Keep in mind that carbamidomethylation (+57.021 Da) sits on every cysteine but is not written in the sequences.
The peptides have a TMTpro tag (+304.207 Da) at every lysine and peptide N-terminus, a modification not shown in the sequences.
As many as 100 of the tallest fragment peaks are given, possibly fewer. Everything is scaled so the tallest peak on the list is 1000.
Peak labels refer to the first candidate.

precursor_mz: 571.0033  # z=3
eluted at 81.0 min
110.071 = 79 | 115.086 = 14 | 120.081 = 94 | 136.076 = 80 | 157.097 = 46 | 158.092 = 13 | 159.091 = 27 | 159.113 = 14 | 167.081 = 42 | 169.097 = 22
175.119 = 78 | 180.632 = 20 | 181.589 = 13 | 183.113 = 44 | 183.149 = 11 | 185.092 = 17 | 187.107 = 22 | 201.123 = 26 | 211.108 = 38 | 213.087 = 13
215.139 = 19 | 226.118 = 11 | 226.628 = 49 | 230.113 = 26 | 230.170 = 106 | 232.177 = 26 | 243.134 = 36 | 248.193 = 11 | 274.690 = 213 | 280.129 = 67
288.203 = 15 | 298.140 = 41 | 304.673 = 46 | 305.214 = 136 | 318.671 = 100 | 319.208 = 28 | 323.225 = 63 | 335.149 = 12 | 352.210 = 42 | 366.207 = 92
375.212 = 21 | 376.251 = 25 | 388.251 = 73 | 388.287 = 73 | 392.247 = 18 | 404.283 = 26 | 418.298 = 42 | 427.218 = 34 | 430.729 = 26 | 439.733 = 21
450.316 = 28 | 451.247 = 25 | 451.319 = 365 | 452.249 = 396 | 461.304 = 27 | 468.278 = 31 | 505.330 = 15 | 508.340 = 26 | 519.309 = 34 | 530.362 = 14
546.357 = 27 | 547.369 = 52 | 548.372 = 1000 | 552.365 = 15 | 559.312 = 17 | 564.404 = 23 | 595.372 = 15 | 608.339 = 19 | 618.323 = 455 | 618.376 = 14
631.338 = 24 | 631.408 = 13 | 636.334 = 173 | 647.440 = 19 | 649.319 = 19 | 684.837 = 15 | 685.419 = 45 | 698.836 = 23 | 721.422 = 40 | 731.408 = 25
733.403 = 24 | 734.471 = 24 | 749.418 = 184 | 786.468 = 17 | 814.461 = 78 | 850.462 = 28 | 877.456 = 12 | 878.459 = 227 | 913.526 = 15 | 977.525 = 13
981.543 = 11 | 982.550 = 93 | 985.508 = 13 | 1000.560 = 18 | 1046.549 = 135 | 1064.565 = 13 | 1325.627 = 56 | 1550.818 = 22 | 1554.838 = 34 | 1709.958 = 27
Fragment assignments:
y1 +K: 451.319
y2 +P: 548.372
y2 2+: 274.690
y3 +V: 647.440
y4 +S: 734.471
b1 +M(+15.99): 452.249
b3 +PS: 636.334
b4 +L: 749.418
b5 +E: 878.459
b6 +V: 977.525
b7 +S: 1064.565
y2-H2O: 530.362
b3-H2O: 618.323
b4-CH4SO: 685.419
b4-H2O: 731.408
b5-CH4SO: 814.461
b6-CH4SO: 913.526
b7-CH4SO: 1000.560
b7-H2O: 1046.549
a3: 608.339
a4: 721.422
a5: 850.462
internal PS-CO: 157.097
internal VS-CO: 159.113
internal PS-H2O: 167.081
internal VS-H2O: 169.097
internal SL-H2O: 183.113
internal PS: 185.092
internal VS: 187.107
internal SL: 201.123
internal LE-CO: 215.139
internal LE: 243.134
internal PSLE: 427.218
tag ion: 305.214
Leading candidate: M(+15.99)PSLEVSVPK, probability 0.99
Chemical formula: C64[13C]14H133N13[15N]4O22S
Calculated monoisotopic mass: 1709.9883 Da
Matched intensity: 63%
Bond coverage: 8 of 9
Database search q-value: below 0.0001
Protein: AHNAK nucleoprotein (Ahnak, E9Q616)
Residues: 4684-4693
Precursor neutral mass: 1709.988 Da
Order not shown by the fragments: P2-S3

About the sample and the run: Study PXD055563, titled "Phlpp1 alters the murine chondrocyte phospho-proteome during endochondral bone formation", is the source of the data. The specimen is from Mus musculus. The sample: material: chondrocytes; extract: total protein (unenriched); fraction: 06. Proteins were subjected to digestion with trypsin. The mass spectrometer was Orbitrap Fusion Lumos.